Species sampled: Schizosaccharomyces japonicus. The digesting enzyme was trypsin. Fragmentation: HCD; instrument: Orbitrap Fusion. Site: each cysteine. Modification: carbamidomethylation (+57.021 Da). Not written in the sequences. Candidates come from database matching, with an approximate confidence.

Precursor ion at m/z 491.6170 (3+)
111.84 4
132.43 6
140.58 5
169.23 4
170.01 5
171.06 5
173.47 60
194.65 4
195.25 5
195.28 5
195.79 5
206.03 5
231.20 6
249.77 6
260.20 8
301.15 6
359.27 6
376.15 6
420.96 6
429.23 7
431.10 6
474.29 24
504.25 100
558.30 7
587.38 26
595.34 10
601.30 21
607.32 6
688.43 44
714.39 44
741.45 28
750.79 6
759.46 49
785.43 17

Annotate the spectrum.
260.20 y2
359.27 y3
474.29 y4
587.38 y5
688.43 y6
759.46 y7
504.25 b4
601.30 b5
301.15 b5^2+
714.39 b6
785.43 b7
607.32 b11^2+
741.45 y7-18
376.15 PDY internal
429.23 TLDV internal

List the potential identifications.
- KPDYPLATLDVLK: 0.99

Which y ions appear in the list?
y2, y3, y4, y5, y6 and y7.